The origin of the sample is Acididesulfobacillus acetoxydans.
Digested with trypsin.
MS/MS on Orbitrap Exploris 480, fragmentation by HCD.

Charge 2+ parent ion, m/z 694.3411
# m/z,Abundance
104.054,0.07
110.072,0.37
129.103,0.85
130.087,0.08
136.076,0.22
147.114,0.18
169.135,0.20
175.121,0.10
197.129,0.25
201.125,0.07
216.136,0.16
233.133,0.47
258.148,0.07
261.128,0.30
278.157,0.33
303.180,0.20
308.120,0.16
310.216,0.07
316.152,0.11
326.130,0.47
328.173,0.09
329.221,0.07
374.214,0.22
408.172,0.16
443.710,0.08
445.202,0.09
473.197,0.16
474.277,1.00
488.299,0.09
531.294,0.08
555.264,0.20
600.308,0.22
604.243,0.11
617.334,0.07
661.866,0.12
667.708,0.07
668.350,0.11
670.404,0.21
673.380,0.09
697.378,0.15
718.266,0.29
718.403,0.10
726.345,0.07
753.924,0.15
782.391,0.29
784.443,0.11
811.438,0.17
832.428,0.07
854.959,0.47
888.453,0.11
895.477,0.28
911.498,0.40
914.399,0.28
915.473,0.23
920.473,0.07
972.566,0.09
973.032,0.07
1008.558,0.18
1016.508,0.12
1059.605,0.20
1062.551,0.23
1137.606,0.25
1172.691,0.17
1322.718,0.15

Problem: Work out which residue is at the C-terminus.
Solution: Residue: lysine (K).

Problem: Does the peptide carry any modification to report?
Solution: No reportable modification.

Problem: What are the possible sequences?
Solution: GMHFMNPVPVMK, 99%

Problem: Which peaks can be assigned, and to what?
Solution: 147.114 [y1]; 278.157 [y2]; 474.277 [y4]; 670.404 [y6]; 784.443 [y7]; 915.473 [y8]; 1062.551 [y9]; 600.308 [y10^2]; 326.130 [b3]; 473.197 [b4]; 604.243 [b5]; 408.172 [b7^2]; 914.399 [b8]; 129.103 [y1-H2O]; 130.087 [y1-NH3]; 261.128 [y2-NH3]; 308.120 [b3-H2O]; 445.202 [a4]; 328.173 [internal-PVM]; 104.054 [M immonium]; 110.072 [H immonium]